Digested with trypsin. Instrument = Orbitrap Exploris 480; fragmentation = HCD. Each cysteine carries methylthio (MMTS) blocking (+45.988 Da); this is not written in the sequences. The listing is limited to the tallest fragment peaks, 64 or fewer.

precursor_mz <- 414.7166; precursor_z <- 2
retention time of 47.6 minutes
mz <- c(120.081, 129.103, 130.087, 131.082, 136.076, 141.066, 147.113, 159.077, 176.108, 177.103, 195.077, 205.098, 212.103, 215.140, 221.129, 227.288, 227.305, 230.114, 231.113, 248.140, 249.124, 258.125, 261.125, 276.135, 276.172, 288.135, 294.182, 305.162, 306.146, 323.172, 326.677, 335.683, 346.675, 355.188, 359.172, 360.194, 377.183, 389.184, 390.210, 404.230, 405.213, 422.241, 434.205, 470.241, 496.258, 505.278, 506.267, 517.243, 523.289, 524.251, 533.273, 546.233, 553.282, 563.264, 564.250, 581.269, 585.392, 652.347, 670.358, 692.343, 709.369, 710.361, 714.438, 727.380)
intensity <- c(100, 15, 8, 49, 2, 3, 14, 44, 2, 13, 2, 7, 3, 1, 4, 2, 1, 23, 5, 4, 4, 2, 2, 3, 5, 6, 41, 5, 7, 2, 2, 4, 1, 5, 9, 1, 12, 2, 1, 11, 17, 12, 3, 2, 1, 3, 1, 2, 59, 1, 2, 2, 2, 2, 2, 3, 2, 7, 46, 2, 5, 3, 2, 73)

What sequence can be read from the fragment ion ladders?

The precursor's neutral mass is 827.419 Da, given m/z 414.7166 and charge 2+.

From a start of water plus a proton (19.018), the y ions read from the C-terminal end:
y1 147.113: +128.095 = K
y2 294.182: +147.069 = F
y3 422.241: +128.059 = Q
y4 523.289: +101.048 = T
y5 670.358: +147.069 = F
y6 727.380: +57.022 = G
From the last y ion up to MH+: 101.05 = T

b series, read from the N-terminus, starting from a proton (1.007):
b2 159.077: +158.070 = a mass that would fit A + S, or G + T
b3 306.146: +147.069 = F

matched_peptide = TGFTQFK; calculated_mass = 827.418 Da.

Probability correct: 99%
Fragment annotation: 147.113 y_1+, 294.182 y_2+, 422.241 y_3+, 523.289 y_4+, 670.358 y_5+, 335.683 y_5++, 727.380 y_6+, 159.077 b_2+, 306.146 b_3+, 129.103 y_1-H2O+, 130.087 y_1-NH3+, 276.172 y_2-H2O+, 404.230 y_3-H2O+, 405.213 y_3-NH3+, 505.278 y_4-H2O+, 506.267 y_4-NH3+, 652.347 y_5-H2O+, 326.677 y_5-H2O++, 709.369 y_6-H2O+, 355.188 y_6-H2O++, 141.066 b_2-H2O+, 288.135 b_3-H2O+, 389.184 b_4-H2O+, 517.243 b_5-H2O+, 131.082 a_2+, 177.103 internal-GF-CO, 205.098 internal-GF, 212.103 internal-TQ-H2O, 221.129 internal-FT-CO, 230.114 internal-TQ, 231.113 internal-FT-H2O, 248.140 internal-QF-CO, 249.124 internal-FT, 276.135 internal-QF, 359.172 internal-FTQ-H2O, 377.183 internal-FTQ, 434.205 internal-GFTQ, 524.251 internal-FTQF, 120.081 immonium F